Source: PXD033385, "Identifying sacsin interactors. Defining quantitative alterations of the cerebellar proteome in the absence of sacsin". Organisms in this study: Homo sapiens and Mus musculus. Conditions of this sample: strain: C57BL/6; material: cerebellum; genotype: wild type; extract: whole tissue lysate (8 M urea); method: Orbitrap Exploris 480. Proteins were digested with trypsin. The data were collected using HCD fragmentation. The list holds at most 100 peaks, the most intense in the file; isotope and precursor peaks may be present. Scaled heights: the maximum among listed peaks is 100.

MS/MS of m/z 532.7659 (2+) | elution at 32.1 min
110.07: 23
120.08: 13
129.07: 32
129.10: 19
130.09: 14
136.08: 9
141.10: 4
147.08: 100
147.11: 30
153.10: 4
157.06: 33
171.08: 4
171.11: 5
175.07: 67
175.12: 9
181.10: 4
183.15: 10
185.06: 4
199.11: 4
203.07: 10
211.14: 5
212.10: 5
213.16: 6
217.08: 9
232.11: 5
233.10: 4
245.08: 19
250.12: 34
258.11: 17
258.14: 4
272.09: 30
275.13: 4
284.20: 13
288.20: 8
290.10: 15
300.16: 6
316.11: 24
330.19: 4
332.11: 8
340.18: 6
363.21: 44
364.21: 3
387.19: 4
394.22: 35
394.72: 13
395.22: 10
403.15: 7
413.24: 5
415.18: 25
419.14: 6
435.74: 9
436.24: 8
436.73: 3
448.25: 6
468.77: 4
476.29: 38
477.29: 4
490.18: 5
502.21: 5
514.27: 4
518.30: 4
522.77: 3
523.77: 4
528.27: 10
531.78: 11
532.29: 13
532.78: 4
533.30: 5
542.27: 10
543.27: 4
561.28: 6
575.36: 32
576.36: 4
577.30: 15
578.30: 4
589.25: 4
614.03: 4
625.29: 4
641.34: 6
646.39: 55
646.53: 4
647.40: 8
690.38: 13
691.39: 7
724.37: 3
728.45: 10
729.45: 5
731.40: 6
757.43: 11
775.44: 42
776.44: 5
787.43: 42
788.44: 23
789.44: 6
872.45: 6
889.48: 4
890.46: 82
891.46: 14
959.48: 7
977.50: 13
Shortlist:
* SSDEAVILCK [99%]
Modifications: none | Elemental formula: C44H77N11O17S | Precursor error: -4.4 ppm | Intensity explained: 64% | Backbone bonds with an ion: 9 of 9 | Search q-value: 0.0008 | Observed mass: 1063.517 Da
Ions assigned: 147.11: y1, 250.12: y2, 363.21: y3, 476.29: y4, 575.36: y5, 646.39: y6, 775.44: y7, 890.46: y8, 977.50: y9, 175.07: b2, 290.10: b3, 419.14: b4, 490.18: b5, 589.25: b6, 129.10: y1-H2O, 130.09: y1-NH3, 232.11: y2-H2O, 233.10: y2-NH3, 757.43: y7-H2O, 872.45: y8-H2O, 436.73: y8-H2O++, 959.48: y9-H2O, 157.06: b2-H2O, 272.09: b3-H2O, 147.08: a2, 523.77: parent-H2O++, 171.11: AV internal, 185.06: SD-H2O internal, 203.07: SD internal, 213.16: VI internal, 217.08: DE-CO internal, 245.08: DE internal, 284.20: AVI internal, 300.16: EAV internal, 316.11: DEA internal, 330.19: ILC internal, 332.11: SDE internal, 403.15: SDEA internal, 413.24: EAVI internal, 415.18: DEAV internal, 364.21: y3 isotope, 477.29: y4 isotope, 576.36: y5 isotope, 647.40: y6 isotope, 776.44: y7 isotope, 891.46: y8 isotope